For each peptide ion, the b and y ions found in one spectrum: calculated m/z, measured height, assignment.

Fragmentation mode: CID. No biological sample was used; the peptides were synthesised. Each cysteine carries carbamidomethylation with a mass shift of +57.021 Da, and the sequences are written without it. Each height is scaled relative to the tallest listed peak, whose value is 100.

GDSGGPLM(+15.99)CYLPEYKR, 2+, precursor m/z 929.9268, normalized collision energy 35
x 303.214 | h 1 | ann y(2)
x 317.109 | h 1 | ann b(4)
x 374.131 | h 1 | ann b(5)
x 466.277 | h 11 | ann y(3)
x 471.183 | h 2 | ann b(6)
x 564.779 | h 2 | ann y(8) 2+
x 584.267 | h 3 | ann b(7)
x 595.320 | h 3 | ann y(4)
x 638.297 | h 4 | ann y(9) 2+
x 692.373 | h 100 | ann y(5)
x 694.839 | h 3 | ann y(10) 2+
x 731.303 | h 7 | ann b(8)
x 743.365 | h 14 | ann y(11) 2+
x 771.876 | h 14 | ann y(12) 2+
x 800.387 | h 13 | ann y(13) 2+
x 805.457 | h 21 | ann y(6)
x 891.333 | h 6 | ann b(9)
x 901.416 | h 3 | ann y(15) 2+
x 968.520 | h 12 | ann y(7)
x 1054.397 | h 4 | ann b(10)
x 1128.551 | h 22 | ann y(8)
x 1167.481 | h 22 | ann b(11)
x 1275.586 | h 11 | ann y(9)
x 1388.670 | h 2 | ann y(10)
x 1393.576 | h 5 | ann b(13)
x 1485.723 | h 3 | ann y(11)
x 1542.744 | h 1 | ann y(12)
x 1556.640 | h 2 | ann b(14)
x 1599.766 | h 1 | ann y(13)
x 1684.734 | h 8 | ann b(15)
x 1686.798 | h 1 | ann y(14)

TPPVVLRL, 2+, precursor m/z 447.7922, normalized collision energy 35
x 132.102 | h 1 | ann y(1)
x 199.108 | h 24 | ann b(2)
x 250.681 | h 1 | ann y(4) 2+
x 288.203 | h 2 | ann y(2)
x 296.160 | h 2 | ann b(3)
x 300.216 | h 1 | ann y(5) 2+
x 348.742 | h 76 | ann y(6) 2+
x 382.245 | h 11 | ann b(7) 2+
x 395.229 | h 3 | ann b(4)
x 397.268 | h 45 | ann y(7) 2+
x 401.287 | h 5 | ann y(3)
x 494.297 | h 2 | ann b(5)
x 500.355 | h 14 | ann y(4)
x 599.424 | h 7 | ann y(5)
x 607.381 | h 1 | ann b(6)
x 696.477 | h 100 | ann y(6)
x 763.482 | h 1 | ann b(7)
x 793.529 | h 1 | ann y(7)

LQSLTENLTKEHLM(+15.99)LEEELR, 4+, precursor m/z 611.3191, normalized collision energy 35
x 175.119 | h 2 | ann y(1)
x 209.126 | h 2 | ann y(3) 2+
x 242.150 | h 100 | ann b(2)
x 273.648 | h 1 | ann y(4) 2+
x 288.203 | h 45 | ann y(2)
x 329.182 | h 12 | ann b(3)
x 338.169 | h 1 | ann y(5) 2+
x 394.711 | h 2 | ann y(6) 2+
x 395.869 | h 5 | ann y(9) 3+
x 417.246 | h 8 | ann y(3)
x 442.266 | h 4 | ann b(4)
x 465.581 | h 5 | ann b(12) 3+
x 468.229 | h 9 | ann y(7) 2+
x 481.582 | h 3 | ann y(11) 3+
x 503.275 | h 5 | ann b(13) 3+
x 524.771 | h 17 | ann y(8) 2+
x 543.314 | h 7 | ann b(5)
x 546.288 | h 23 | ann y(4)
x 552.287 | h 7 | ann b(14) 3+
x 564.817 | h 5 | ann b(10) 2+
x 589.982 | h 19 | ann b(15) 3+
x 590.973 | h 75 | ann y(14) 3+
x 593.300 | h 32 | ann y(9) 2+
x 632.996 | h 10 | ann b(16) 3+
x 633.988 | h 20 | ann y(15) 3+
x 657.822 | h 8 | ann y(10) 2+
x 667.670 | h 51 | ann y(16) 3+
x 672.356 | h 5 | ann b(6)
x 675.331 | h 12 | ann y(5)
x 697.867 | h 13 | ann b(12) 2+
x 721.869 | h 10 | ann y(11) 2+
x 756.719 | h 4 | ann b(19) 3+
x 786.399 | h 17 | ann b(7)
x 788.415 | h 16 | ann y(6)
x 827.927 | h 4 | ann b(14) 2+
x 828.935 | h 15 | ann y(13) 2+
x 884.469 | h 2 | ann b(15) 2+
x 885.956 | h 14 | ann y(14) 2+
x 899.483 | h 3 | ann b(8)
x 935.450 | h 8 | ann y(7)
x 948.990 | h 11 | ann b(16) 2+
x 950.478 | h 8 | ann y(15) 2+
x 1001.002 | h 13 | ann y(16) 2+
x 1013.512 | h 10 | ann b(17) 2+
x 1048.534 | h 2 | ann y(8)
x 1057.544 | h 3 | ann y(17) 2+
x 1101.060 | h 1 | ann y(18) 2+
x 1128.626 | h 1 | ann b(10)
x 1134.575 | h 1 | ann b(19) 2+
x 1185.593 | h 1 | ann y(9)
x 1257.668 | h 1 | ann b(11)
x 1314.636 | h 1 | ann y(10)
x 1654.847 | h 1 | ann b(14)

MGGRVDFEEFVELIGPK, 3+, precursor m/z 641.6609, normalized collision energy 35
x 189.069 | h 1 | ann b(2)
x 201.600 | h 1 | ann b(4) 2+
x 244.166 | h 6 | ann y(2)
x 246.091 | h 1 | ann b(3)
x 251.134 | h 1 | ann b(5) 2+
x 301.187 | h 39 | ann y(3)
x 308.647 | h 1 | ann b(6) 2+
x 328.703 | h 1 | ann y(6) 2+
x 378.237 | h 5 | ann y(7) 2+
x 382.181 | h 1 | ann b(7) 2+
x 402.192 | h 1 | ann b(4)
x 414.271 | h 17 | ann y(4)
x 446.703 | h 8 | ann b(8) 2+
x 451.771 | h 16 | ann y(8) 2+
x 501.260 | h 2 | ann b(5)
x 511.224 | h 35 | ann b(9) 2+
x 516.292 | h 3 | ann y(9) 2+
x 527.355 | h 23 | ann y(5)
x 580.814 | h 1 | ann y(10) 2+
x 584.758 | h 57 | ann b(10) 2+
x 616.287 | h 6 | ann b(6)
x 634.292 | h 12 | ann b(11) 2+
x 654.348 | h 1 | ann y(11) 2+
x 656.398 | h 62 | ann y(6)
x 698.814 | h 35 | ann b(12) 2+
x 755.356 | h 100 | ann b(13) 2+
x 755.466 | h 100 | ann y(7)
x 761.395 | h 4 | ann y(13) 2+
x 763.356 | h 5 | ann b(7)
x 811.898 | h 55 | ann b(14) 2+
x 839.446 | h 1 | ann y(14) 2+
x 840.409 | h 18 | ann b(15) 2+
x 867.957 | h 1 | ann y(15) 2+
x 888.935 | h 2 | ann b(16) 2+
x 892.398 | h 12 | ann b(8)
x 896.467 | h 19 | ann y(16) 2+
x 902.535 | h 24 | ann y(8)
x 1021.441 | h 15 | ann b(9)
x 1031.577 | h 9 | ann y(9)
x 1160.620 | h 1 | ann y(10)
x 1168.509 | h 5 | ann b(10)
x 1267.578 | h 1 | ann b(11)
x 1307.688 | h 1 | ann y(11)
x 1396.620 | h 1 | ann b(12)
x 1509.704 | h 1 | ann b(13)

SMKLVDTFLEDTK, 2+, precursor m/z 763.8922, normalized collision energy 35
x 219.080 | h 1 | ann b(2)
x 248.160 | h 14 | ann y(2)
x 347.175 | h 9 | ann b(3)
x 363.187 | h 9 | ann y(3)
x 388.205 | h 1 | ann b(7) 2+
x 427.219 | h 1 | ann y(7) 2+
x 460.259 | h 43 | ann b(4)
x 484.732 | h 1 | ann y(8) 2+
x 492.230 | h 12 | ann y(4)
x 518.281 | h 2 | ann b(9) 2+
x 534.266 | h 1 | ann y(9) 2+
x 559.327 | h 34 | ann b(5)
x 605.314 | h 13 | ann y(5)
x 640.316 | h 2 | ann b(11) 2+
x 654.856 | h 68 | ann y(11) 2+
x 674.354 | h 45 | ann b(6)
x 690.839 | h 9 | ann b(12) 2+
x 720.376 | h 18 | ann y(12) 2+
x 752.383 | h 13 | ann y(6)
x 775.402 | h 4 | ann b(7)
x 853.430 | h 64 | ann y(7)
x 922.470 | h 7 | ann b(8)
x 968.457 | h 79 | ann y(8)
x 1035.554 | h 10 | ann b(9)
x 1067.526 | h 100 | ann y(9)
x 1164.597 | h 12 | ann b(10)
x 1180.610 | h 68 | ann y(10)
x 1279.624 | h 36 | ann b(11)
x 1308.705 | h 8 | ann y(11)
x 1380.672 | h 5 | ann b(12)

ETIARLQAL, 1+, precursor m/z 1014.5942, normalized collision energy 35
x 331.198 | h 1 | ann y(3)
x 344.182 | h 1 | ann b(3)
x 415.219 | h 3 | ann b(4)
x 444.282 | h 1 | ann y(4)
x 571.320 | h 29 | ann b(5)
x 600.383 | h 6 | ann y(5)
x 671.420 | h 7 | ann y(6)
x 684.404 | h 11 | ann b(6)
x 784.504 | h 12 | ann y(7)
x 812.462 | h 18 | ann b(7)
x 883.500 | h 56 | ann b(8)
x 885.552 | h 100 | ann y(8)

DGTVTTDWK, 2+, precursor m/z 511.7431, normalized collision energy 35
x 147.113 | h 1 | ann y(1)
x 173.056 | h 2 | ann b(2)
x 274.103 | h 20 | ann b(3)
x 275.137 | h 1 | ann y(4) 2+
x 333.192 | h 36 | ann y(2)
x 373.172 | h 15 | ann b(4)
x 375.195 | h 1 | ann y(6) 2+
x 425.719 | h 9 | ann y(7) 2+
x 448.219 | h 8 | ann y(3)
x 454.230 | h 2 | ann y(8) 2+
x 474.219 | h 6 | ann b(5)
x 549.267 | h 23 | ann y(4)
x 575.267 | h 2 | ann b(6)
x 650.314 | h 100 | ann y(5)
x 690.294 | h 14 | ann b(7)
x 749.383 | h 53 | ann y(6)
x 850.430 | h 5 | ann y(7)
x 876.373 | h 5 | ann b(8)
x 907.452 | h 1 | ann y(8)

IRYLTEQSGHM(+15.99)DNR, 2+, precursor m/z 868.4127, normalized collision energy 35
x 270.192 | h 2 | ann b(2)
x 289.162 | h 84 | ann y(2)
x 404.189 | h 3 | ann y(3)
x 416.672 | h 3 | ann y(7) 2+
x 433.256 | h 1 | ann b(3)
x 496.264 | h 1 | ann b(8) 2+
x 546.340 | h 4 | ann b(4)
x 551.224 | h 3 | ann y(4)
x 593.304 | h 2 | ann b(10) 2+
x 595.746 | h 1 | ann y(10) 2+
x 647.388 | h 4 | ann b(5)
x 652.288 | h 1 | ann y(11) 2+
x 666.822 | h 1 | ann b(11) 2+
x 688.283 | h 2 | ann y(5)
x 724.335 | h 6 | ann b(12) 2+
x 733.820 | h 5 | ann y(12) 2+
x 745.305 | h 5 | ann y(6)
x 776.430 | h 43 | ann b(6)
x 781.357 | h 4 | ann b(13) 2+
x 811.871 | h 3 | ann y(13) 2+
x 832.337 | h 7 | ann y(7)
x 904.489 | h 6 | ann b(7)
x 960.395 | h 16 | ann y(8)
x 991.521 | h 7 | ann b(8)
x 1048.542 | h 6 | ann b(9)
x 1089.438 | h 2 | ann y(9)
x 1185.601 | h 6 | ann b(10)
x 1190.485 | h 5 | ann y(10)
x 1303.570 | h 2 | ann y(11)
x 1332.636 | h 4 | ann b(11)
x 1447.663 | h 100 | ann b(12)
x 1466.633 | h 6 | ann y(12)
x 1561.706 | h 6 | ann b(13)

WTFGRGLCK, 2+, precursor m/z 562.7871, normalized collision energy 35
x 239.128 | h 2 | ann y(4) 2+
x 288.134 | h 25 | ann b(2)
x 307.143 | h 14 | ann y(2)
x 317.179 | h 2 | ann y(5) 2+
x 324.666 | h 2 | ann b(5) 2+
x 353.177 | h 1 | ann b(6) 2+
x 419.224 | h 53 | ann y(7) 2+
x 435.203 | h 6 | ann b(3)
x 469.747 | h 37 | ann y(8) 2+
x 477.249 | h 29 | ann y(4)
x 489.734 | h 29 | ann b(8) 2+
x 633.350 | h 6 | ann y(5)
x 648.325 | h 14 | ann b(5)
x 690.372 | h 36 | ann y(6)
x 705.347 | h 6 | ann b(6)
x 818.431 | h 32 | ann b(7)
x 837.440 | h 100 | ann y(7)
x 938.488 | h 23 | ann y(8)
x 978.461 | h 31 | ann b(8)

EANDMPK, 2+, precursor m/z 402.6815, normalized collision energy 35
x 147.113 | h 16 | ann y(1)
x 201.087 | h 5 | ann b(2)
x 244.166 | h 100 | ann y(2)
x 302.642 | h 16 | ann y(5) 2+
x 315.130 | h 4 | ann b(3)
x 338.160 | h 4 | ann y(6) 2+
x 375.206 | h 90 | ann y(3)
x 430.157 | h 9 | ann b(4)
x 490.233 | h 17 | ann y(4)
x 561.197 | h 5 | ann b(5)
x 604.276 | h 9 | ann y(5)
x 658.250 | h 2 | ann b(6)
x 675.313 | h 3 | ann y(6)